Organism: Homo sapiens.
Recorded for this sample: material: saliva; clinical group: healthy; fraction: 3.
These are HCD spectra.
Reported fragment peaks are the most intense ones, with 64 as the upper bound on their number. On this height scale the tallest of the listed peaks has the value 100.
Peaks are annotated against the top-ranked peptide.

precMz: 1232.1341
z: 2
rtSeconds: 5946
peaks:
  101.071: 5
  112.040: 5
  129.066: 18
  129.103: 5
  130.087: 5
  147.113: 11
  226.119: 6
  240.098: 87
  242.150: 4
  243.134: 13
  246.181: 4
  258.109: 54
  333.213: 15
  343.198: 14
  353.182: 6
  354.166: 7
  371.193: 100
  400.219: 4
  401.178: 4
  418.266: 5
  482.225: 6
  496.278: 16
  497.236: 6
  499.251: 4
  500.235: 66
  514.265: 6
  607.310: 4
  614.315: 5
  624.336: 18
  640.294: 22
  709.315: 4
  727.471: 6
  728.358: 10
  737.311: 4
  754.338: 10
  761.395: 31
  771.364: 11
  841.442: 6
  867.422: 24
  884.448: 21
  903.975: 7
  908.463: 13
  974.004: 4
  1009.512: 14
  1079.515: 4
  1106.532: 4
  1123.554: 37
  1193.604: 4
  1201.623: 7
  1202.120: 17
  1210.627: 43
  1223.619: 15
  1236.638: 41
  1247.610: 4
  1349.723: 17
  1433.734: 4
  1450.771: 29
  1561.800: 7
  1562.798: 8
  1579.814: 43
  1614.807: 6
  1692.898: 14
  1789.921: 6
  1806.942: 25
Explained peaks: 147.11 y1, 246.18 y2, 333.21 y3, 496.28 y4, 624.34 y5, 761.40 y6, 908.46 y7, 1009.51 y8, 1123.55 y9, 1236.64 y10, 1349.72 y11, 1450.77 y12, 1579.81 y13, 1692.90 y14, 1806.94 y15, 903.98 y15^2+, 614.32 b10^2+, 129.10 y1-18, 130.09 y1-17, 607.31 y5-17, 1106.53 y9-17, 1433.73 y12-17, 1561.80 y13-18, 1562.80 y13-17, 1789.92 y15-17, 1223.62 precursor-17^2+, 242.15 QL internal, 243.13 LE internal, 353.18 QLE-18 internal, 371.19 QLE internal, 101.07 imm Q
Sequence: (carb)-SQLERNIETIINTFHQYSVK [98%]
Modifications: carbamylation on the N-terminus | Cleavages seen: 15 of 19 | Protein: Protein S100-A9 (S100A9, P06702) | Residues: 6-25 | Organism: Homo sapiens | Neutral mass: 2462.254 Da